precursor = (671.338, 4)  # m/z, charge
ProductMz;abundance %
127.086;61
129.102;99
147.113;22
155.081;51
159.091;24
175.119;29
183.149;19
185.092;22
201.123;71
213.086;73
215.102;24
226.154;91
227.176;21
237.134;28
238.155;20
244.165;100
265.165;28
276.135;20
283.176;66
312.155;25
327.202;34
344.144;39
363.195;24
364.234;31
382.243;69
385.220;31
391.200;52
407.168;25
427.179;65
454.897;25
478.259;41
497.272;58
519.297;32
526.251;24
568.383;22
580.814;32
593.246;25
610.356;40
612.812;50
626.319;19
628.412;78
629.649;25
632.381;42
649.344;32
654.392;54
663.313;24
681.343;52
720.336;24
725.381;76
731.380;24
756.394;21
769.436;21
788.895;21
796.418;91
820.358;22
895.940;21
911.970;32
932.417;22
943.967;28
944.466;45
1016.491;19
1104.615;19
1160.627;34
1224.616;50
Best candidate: GPKVDIDAPDVDVHGPDWHLKM[Oxidation]PK (0.99)
Calculated mass: 2681.3272 Da; Bond coverage: 16 of 23; Taxon: Homo sapiens; Stretches of unproven order: G1-P2, P9-V13, G15-D17
Peaks accounted for:
244.165	y_2
129.102	y_1-H2O
226.154	y_2-H2O
796.418	b_8
725.381	b_7
213.086	internal-PD
382.243	b_4
283.176	b_3
427.179	internal-PDVD
127.086	a_2
497.272	b_5
681.343	y_11++
391.200	y_3
155.081	b_2
612.812	y_10++
1224.616	y_10
944.466	y_16++ M+1
632.381	y_5
478.259	y_7++
610.356	b_6
344.144	internal-DID
327.202	y_3-CH4SO
649.344	y_11-CH4SO++
911.970	y_16-CH4SO++
580.814	y_10-CH4SO++
519.297	y_4
364.234	b_4-H2O
385.220	y_6++
943.967	y_16++
265.165	b_3-H2O
237.134	internal-VH
407.168	internal-HGPD
312.155	internal-PDV
629.649	y_16+++
215.102	internal-VD
526.251	internal-PDVDV
363.195	b_7++
159.091	immonium W
663.313	internal-PDVDVH
185.092	internal-PD-CO
568.383	y_5-CH4SO
147.113	y_1
769.436	y_6
276.135	internal-KM[Oxidation]

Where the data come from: The sample comes from Homo sapiens. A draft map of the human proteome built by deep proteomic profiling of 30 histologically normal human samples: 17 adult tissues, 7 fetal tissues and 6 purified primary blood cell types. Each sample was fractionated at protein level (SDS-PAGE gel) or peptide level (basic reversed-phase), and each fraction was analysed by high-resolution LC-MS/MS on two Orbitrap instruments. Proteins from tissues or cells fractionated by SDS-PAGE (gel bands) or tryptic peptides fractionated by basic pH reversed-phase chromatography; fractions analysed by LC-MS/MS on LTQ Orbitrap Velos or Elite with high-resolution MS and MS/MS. Sample details: clinical group: histologically normal; time: fetal; material: heart; extract: basic reversed-phase peptide fractionation; method: basic reversed-phase fractionation, LTQ Orbitrap Elite; fraction: 02. The protease here was trypsin. Fragmentation mode: HCD.